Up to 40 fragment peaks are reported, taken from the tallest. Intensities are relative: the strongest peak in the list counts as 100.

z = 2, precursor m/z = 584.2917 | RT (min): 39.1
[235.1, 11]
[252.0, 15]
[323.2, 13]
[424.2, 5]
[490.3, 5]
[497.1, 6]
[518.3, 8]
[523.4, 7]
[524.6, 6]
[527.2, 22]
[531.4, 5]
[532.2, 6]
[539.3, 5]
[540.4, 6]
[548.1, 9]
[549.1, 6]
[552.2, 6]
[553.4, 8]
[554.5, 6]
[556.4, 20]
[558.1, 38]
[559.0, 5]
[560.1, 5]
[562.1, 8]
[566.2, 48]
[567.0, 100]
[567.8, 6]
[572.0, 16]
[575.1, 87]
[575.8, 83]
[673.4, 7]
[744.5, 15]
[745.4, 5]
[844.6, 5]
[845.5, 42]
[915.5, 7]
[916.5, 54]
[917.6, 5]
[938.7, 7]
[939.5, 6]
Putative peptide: NHATAWQGFK[Label:13C(6)15N(2)]
Match probability: 99%
Could also be: -
Monoisotopic mass: 1166.5712 Da; Precursor error: -2.0 ppm; Bonds covered: 5 of 9; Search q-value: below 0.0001; Protein's organism: Staphylococcus aureus; Neutral mass: 1166.569 Da
Assigned peaks: 575.1 [p-H2O++]; 916.5 [y8+]; 845.5 [y7+]; 527.2 [y9++]; 744.5 [y6+]; 252.0 [b2+]; 323.2 [b3+]; 235.1 [b2-NH3+]; 673.4 [y5+]; 424.2 [b4+]; 745.4 [y6+ iso1]; 917.6 [y8+ iso1]

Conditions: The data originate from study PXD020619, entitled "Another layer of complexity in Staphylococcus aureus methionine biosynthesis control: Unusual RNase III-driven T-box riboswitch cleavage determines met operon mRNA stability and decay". This sample is of Staphylococcus aureus subsp. aureus str. Newman origin. Proteolysis was carried out with trypsin. The data were collected using CID fragmentation. Fragment masses are of low resolution, good to about 0.5 m/z.